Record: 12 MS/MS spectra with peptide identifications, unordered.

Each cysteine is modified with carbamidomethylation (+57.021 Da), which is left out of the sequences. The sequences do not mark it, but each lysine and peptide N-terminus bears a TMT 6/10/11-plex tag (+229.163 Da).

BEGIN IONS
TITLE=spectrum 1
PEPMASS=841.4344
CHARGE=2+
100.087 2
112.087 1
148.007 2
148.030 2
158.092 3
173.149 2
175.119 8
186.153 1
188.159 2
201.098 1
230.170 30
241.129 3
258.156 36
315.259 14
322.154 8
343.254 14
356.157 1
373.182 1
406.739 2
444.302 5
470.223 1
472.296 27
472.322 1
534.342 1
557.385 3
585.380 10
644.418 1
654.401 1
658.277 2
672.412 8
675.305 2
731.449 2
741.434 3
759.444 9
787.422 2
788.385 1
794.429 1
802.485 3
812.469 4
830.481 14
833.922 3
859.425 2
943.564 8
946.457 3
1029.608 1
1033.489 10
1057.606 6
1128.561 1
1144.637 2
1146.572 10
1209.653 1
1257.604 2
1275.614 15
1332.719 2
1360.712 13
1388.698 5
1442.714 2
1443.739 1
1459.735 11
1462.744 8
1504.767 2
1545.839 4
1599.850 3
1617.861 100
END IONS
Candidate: IEISSALNSTDM[Oxidation]R (0.99)
Fragment assignments: 112.09 is immonium R-NH3; 158.09 is y1-NH3; 175.12 is y1; 230.17 is cleaved tag; 258.16 is y2-CH4SO; 315.26 is a1; 322.15 is y2; 343.25 is b1; 373.18 is y3-CH4SO; 444.30 is a2; 472.30 is b2; 557.39 is a3; 585.38 is b3; 644.42 is a4; 654.40 is b4-H2O; 672.41 is b4; 675.31 is y6-CH4SO; 731.45 is a5; 741.43 is b5-H2O; 759.44 is b5; 788.39 is y7-CH4SO; 802.49 is a6; 812.47 is b6-H2O; 830.48 is b6; 859.43 is y8-CH4SO; 943.56 is b7; 946.46 is y9-CH4SO; 1029.61 is a8; 1033.49 is y10-CH4SO; 1057.61 is b8; 1144.64 is b9; 1146.57 is y11-CH4SO; 1275.61 is y12-CH4SO; 1332.72 is a11; 1360.71 is b11

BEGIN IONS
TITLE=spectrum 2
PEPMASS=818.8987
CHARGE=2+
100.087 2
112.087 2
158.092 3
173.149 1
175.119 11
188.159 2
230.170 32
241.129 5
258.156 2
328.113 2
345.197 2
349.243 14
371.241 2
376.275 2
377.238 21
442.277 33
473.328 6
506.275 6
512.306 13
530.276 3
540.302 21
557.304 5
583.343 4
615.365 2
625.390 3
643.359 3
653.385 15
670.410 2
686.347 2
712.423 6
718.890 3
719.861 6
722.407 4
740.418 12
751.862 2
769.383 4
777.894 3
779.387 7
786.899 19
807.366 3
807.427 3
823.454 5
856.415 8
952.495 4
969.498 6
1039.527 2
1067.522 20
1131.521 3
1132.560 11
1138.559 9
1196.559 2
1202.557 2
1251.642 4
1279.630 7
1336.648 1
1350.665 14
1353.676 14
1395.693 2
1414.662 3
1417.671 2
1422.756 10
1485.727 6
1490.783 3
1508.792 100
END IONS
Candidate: FYLSM[Oxidation]EDALM[Oxidation]R (0.99)
Fragment assignments: 112.09 is immonium R-NH3; 158.09 is y1-NH3; 175.12 is y1; 230.17 is cleaved tag; 258.16 is y2-CH4SO; 349.24 is a1; 371.24 is y3-CH4SO; 377.24 is b1; 442.28 is y4-CH4SO; 506.28 is y4; 512.31 is a2; 540.30 is b2; 557.30 is y5-CH4SO; 625.39 is a3; 653.39 is b3; 686.35 is y6-CH4SO; 712.42 is a4; 722.41 is b4-H2O; 740.42 is b4; 786.90 is precursor-CH4SO++; 823.45 is b5-CH4SO; 952.50 is b6-CH4SO; 1067.52 is b7-CH4SO; 1131.52 is b7; 1138.56 is b8-CH4SO; 1196.56 is y10-CH4SO; 1202.56 is b8; 1251.64 is b9-CH4SO

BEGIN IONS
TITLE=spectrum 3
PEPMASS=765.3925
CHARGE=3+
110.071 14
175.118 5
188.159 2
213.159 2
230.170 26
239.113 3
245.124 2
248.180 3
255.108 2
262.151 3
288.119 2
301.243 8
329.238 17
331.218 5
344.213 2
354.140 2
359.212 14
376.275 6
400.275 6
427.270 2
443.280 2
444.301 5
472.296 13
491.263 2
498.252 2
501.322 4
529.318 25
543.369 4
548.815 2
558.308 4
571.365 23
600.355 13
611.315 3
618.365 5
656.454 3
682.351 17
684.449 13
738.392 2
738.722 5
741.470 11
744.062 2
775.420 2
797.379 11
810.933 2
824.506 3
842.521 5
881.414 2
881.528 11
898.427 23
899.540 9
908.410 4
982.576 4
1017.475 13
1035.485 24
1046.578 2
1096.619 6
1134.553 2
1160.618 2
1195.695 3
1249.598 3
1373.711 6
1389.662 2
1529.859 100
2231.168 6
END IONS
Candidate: EIVLGTGM[Oxidation]NVHTDAYSVSR (0.99)
Fragment assignments: 110.07 is immonium H; 175.12 is y1; 213.16 is int. IV; 230.17 is cleaved tag; 239.11 is int. HT; 245.12 is y2-NH3; 262.15 is y2; 288.12 is int. TDA; 331.22 is a1; 354.14 is int. HTD; 359.21 is b1; 444.30 is a2; 472.30 is b2; 543.37 is a3; 571.37 is b3; 611.32 is y5; 656.45 is a4; 682.35 is y6; 684.45 is b4; 741.47 is b5; 744.06 is precursor-CH4SO+++; 797.38 is y7; 824.51 is b6-H2O; 842.52 is b6; 881.53 is b7-H2O; 898.43 is y8; 899.54 is b7; 982.58 is b8-CH4SO; 1017.48 is y9-H2O; 1035.49 is y9; 1046.58 is b8; 1096.62 is b9-CH4SO; 1134.55 is y10; 1160.62 is b9; 1195.70 is b10-CH4SO

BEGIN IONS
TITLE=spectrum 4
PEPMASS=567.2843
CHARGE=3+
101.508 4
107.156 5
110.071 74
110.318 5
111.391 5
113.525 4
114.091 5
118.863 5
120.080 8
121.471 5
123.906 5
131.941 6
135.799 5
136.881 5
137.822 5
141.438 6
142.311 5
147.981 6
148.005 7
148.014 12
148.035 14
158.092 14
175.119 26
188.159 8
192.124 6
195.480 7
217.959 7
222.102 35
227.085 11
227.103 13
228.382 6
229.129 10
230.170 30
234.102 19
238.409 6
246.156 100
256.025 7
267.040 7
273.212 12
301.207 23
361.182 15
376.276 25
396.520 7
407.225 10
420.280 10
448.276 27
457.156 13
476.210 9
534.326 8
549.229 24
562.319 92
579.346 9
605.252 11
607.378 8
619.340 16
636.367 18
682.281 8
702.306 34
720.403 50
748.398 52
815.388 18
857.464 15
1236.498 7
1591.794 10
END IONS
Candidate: AFNWHLPEDDAR (0.99)
Fragment assignments: 110.07 is immonium H; 120.08 is immonium F; 158.09 is y1-NH3; 175.12 is y1; 227.10 is int. PE; 229.13 is y2-NH3; 230.17 is cleaved tag; 246.16 is y2; 273.21 is a1; 301.21 is b1; 361.18 is y3; 420.28 is a2; 448.28 is b2; 457.16 is int. PEDD; 476.21 is y4; 534.33 is a3; 562.32 is b3; 605.25 is y5; 702.31 is y6; 720.40 is a4; 748.40 is b4; 815.39 is y7

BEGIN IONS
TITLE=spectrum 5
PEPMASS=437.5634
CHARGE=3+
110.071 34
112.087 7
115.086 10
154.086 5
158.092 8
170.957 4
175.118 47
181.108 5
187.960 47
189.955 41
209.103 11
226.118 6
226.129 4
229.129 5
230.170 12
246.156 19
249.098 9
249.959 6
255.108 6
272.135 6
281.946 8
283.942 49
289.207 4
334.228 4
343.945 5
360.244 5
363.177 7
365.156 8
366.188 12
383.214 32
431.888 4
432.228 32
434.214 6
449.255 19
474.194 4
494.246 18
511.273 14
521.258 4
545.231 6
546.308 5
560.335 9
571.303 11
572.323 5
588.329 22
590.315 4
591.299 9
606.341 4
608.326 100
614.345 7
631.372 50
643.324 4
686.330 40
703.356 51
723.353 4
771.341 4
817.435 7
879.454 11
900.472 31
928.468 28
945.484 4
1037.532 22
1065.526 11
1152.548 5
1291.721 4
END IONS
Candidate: SDRDPQHAR (0.99)
Fragment assignments: 110.07 is immonium H; 112.09 is immonium R-NH3; 158.09 is y1-NH3; 175.12 is y1; 181.11 is int. HA-CO; 209.10 is int. HA; 226.12 is int. PQ; 229.13 is y2-NH3; 230.17 is cleaved tag; 246.16 is y2; 272.14 is int. DR; 289.21 is a1; 363.18 is int. PQH; 366.19 is y3-NH3; 383.21 is y3; 431.89 is precursor-NH3+++; 432.23 is b2; 434.21 is int. PQHA; 494.25 is y4-NH3; 511.27 is y4; 560.34 is a3; 571.30 is b3-NH3; 588.33 is b3; 591.30 is y5-NH3; 608.33 is y5; 686.33 is b4-NH3; 703.36 is b4; 723.35 is y6; 879.45 is y7; 900.47 is a6; 928.47 is b6; 1037.53 is a7; 1065.53 is b7

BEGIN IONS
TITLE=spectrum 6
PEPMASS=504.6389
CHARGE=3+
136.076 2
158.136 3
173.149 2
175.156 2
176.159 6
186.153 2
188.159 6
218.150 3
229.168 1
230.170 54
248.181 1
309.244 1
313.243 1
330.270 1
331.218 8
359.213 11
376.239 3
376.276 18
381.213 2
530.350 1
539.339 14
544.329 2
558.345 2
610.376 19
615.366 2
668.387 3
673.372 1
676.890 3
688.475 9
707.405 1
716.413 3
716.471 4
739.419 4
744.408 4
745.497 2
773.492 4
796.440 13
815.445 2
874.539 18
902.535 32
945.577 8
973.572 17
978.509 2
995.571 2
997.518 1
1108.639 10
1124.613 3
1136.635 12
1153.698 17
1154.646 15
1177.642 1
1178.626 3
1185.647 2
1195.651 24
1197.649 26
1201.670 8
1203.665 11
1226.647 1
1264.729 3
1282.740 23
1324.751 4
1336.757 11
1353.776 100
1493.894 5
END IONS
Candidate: EKGEAYK (0.99)
Fragment assignments: 136.08 is immonium Y; 230.17 is cleaved tag; 331.22 is a1; 359.21 is b1; 376.28 is y1; 539.34 is y2; 544.33 is int. KGE; 610.38 is y3; 615.37 is int. KGEA; 688.48 is a2; 716.47 is b2; 739.42 is y4; 745.50 is a3; 773.49 is b3; 796.44 is y5; 874.54 is a4; 902.54 is b4; 945.58 is a5; 973.57 is b5; 1108.64 is a6; 1136.64 is b6; 1153.70 is y6

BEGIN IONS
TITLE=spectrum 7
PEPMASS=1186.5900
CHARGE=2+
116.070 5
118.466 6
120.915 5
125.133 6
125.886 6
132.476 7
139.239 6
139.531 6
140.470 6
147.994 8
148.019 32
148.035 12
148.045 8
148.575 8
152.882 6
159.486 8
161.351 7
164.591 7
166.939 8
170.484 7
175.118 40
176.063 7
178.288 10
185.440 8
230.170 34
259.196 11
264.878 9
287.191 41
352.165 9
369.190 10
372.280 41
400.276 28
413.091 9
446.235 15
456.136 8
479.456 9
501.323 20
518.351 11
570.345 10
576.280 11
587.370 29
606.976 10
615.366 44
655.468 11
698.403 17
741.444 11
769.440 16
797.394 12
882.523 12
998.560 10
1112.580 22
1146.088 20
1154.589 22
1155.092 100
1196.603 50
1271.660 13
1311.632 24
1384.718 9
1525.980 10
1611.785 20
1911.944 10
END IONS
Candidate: GLTNM[Oxidation]ALDDSALQGFFGVDR (0.90)
Fragment assignments: 175.12 is y1; 230.17 is cleaved tag; 259.20 is a1; 287.19 is b1; 352.17 is int. GFF; 372.28 is a2; 400.28 is b2; 446.24 is y4; 501.32 is b3; 576.28 is y5-NH3; 587.37 is a4; 615.37 is b4; 698.40 is b5-CH4SO; 769.44 is b6-CH4SO; 797.39 is y7; 882.52 is b7-CH4SO; 1112.58 is b9-CH4SO; 1154.59 is precursor-CH4SO++; 1196.60 is y11; 1311.63 is y12

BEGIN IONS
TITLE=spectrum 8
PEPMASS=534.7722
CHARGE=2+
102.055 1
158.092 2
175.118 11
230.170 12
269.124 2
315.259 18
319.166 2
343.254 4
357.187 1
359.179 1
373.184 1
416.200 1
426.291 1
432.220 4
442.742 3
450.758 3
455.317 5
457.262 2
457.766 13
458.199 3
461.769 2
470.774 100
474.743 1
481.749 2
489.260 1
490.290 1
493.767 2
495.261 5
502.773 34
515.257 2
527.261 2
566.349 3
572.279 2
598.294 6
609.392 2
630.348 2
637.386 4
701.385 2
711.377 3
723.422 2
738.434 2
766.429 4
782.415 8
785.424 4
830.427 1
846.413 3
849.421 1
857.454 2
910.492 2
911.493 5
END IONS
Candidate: IM[Oxidation]M[Oxidation]GAER (0.90)
Fragment assignments: 102.06 is immonium E; 158.09 is y1-NH3; 175.12 is y1; 230.17 is cleaved tag; 315.26 is a1; 343.25 is b1; 357.19 is y3-H2O; 426.29 is b2-CH4SO; 432.22 is y4; 490.29 is b2; 502.77 is precursor-CH4SO++; 515.26 is y5-CH4SO; 630.35 is b4-CH4SO; 701.39 is b5-CH4SO; 830.43 is b6-CH4SO

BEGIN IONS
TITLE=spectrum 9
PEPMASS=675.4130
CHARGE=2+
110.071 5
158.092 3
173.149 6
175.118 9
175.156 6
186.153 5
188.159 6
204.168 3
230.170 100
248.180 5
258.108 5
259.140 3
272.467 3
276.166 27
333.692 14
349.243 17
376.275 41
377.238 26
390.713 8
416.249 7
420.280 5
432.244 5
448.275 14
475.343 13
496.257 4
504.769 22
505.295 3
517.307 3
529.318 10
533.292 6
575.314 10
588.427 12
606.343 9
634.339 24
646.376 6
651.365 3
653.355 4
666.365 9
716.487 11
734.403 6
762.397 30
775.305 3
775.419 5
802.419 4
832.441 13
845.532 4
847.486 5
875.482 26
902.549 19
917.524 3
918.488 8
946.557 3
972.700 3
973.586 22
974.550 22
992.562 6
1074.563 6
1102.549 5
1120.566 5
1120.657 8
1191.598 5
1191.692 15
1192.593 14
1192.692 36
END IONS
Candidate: FAGEQLVK (0.99)
Fragment assignments: 230.17 is cleaved tag; 258.11 is int. AGE; 349.24 is a1; 376.28 is y1; 377.24 is b1; 420.28 is a2; 448.28 is b2; 475.34 is y2; 505.30 is b3; 588.43 is y3; 606.34 is a4; 634.34 is b4; 716.49 is y4; 734.40 is a5; 762.40 is b5; 845.53 is y5; 847.49 is a6; 875.48 is b6; 902.55 is y6; 946.56 is a7; 973.59 is y7; 974.55 is b7

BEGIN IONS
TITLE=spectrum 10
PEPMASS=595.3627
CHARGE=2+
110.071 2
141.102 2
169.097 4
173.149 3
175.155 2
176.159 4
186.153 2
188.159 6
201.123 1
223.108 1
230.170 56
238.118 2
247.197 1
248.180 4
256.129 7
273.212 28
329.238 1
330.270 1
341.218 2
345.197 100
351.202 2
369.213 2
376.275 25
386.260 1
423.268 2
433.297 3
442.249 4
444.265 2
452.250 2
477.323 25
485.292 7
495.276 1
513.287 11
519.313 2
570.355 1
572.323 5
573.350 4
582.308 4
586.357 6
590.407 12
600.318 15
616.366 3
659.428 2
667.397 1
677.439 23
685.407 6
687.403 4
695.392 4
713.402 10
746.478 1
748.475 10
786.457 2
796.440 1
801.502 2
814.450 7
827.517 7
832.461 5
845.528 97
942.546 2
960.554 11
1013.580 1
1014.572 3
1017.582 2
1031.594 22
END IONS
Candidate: DPASLTK (0.99)
Fragment assignments: 141.10 is int. PA-CO; 169.10 is int. PA; 201.12 is int. SL; 230.17 is cleaved tag; 238.12 is int. PAS-H2O; 256.13 is int. PAS; 345.20 is b1; 369.21 is int. PASL; 376.28 is y1; 423.27 is y6++; 442.25 is b2; 477.32 is y2; 485.29 is a3; 495.28 is b3-H2O; 513.29 is b3; 572.32 is a4; 582.31 is b4-H2O; 586.36 is precursor-H2O++; 590.41 is y3; 600.32 is b4; 659.43 is y4-H2O; 677.44 is y4; 685.41 is a5; 695.39 is b5-H2O; 713.40 is b5; 748.48 is y5; 786.46 is a6; 796.44 is b6-H2O; 814.45 is b6; 827.52 is y6-H2O; 845.53 is y6

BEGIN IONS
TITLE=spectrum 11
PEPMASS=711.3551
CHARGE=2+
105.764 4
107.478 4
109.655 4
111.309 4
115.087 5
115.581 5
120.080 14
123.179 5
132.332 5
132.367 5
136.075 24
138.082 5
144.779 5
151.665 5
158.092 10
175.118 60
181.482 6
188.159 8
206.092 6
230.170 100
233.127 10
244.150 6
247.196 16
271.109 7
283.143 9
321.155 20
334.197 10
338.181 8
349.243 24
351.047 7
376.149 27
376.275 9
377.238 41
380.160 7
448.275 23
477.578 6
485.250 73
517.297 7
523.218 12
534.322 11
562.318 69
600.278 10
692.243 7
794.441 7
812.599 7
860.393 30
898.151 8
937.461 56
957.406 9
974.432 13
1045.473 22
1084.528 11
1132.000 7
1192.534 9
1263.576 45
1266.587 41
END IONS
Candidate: FANPYDFYR (0.99)
Fragment assignments: 120.08 is immonium F; 136.08 is immonium Y; 158.09 is y1-NH3; 175.12 is y1; 230.17 is cleaved tag; 321.16 is y2-NH3; 338.18 is y2; 349.24 is a1; 376.15 is int. PYD; 377.24 is b1; 448.28 is b2; 485.25 is y3; 523.22 is int. PYDF; 534.32 is a3; 562.32 is b3; 600.28 is y4; 860.39 is y6; 937.46 is b6; 957.41 is y7-NH3; 974.43 is y7; 1045.47 is y8; 1084.53 is b7

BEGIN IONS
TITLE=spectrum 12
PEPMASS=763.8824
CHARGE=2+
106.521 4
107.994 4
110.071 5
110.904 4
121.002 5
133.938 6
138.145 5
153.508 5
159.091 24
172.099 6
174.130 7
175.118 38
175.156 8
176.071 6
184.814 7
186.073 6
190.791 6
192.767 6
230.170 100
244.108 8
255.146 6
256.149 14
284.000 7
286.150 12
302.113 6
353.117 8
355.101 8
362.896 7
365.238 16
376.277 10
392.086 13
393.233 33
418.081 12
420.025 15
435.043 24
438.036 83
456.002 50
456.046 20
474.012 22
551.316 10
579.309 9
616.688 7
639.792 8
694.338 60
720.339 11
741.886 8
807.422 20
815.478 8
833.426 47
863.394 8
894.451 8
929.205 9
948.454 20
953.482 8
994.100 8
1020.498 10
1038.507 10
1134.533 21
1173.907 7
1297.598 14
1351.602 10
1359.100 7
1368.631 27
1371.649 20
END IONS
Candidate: YWDLSSGWQR (0.99)
Fragment assignments: 159.09 is immonium W; 175.12 is y1; 230.17 is cleaved tag; 286.15 is y2-NH3; 365.24 is a1; 393.23 is b1; 551.32 is a2; 579.31 is b2; 694.34 is b3; 720.34 is y6; 807.42 is b4; 833.43 is y7; 894.45 is b5; 948.45 is y8; 1020.50 is b7-H2O; 1038.51 is b7; 1134.53 is y9

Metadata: Digested with trypsin. The spectra were recorded on Orbitrap Fusion Lumos.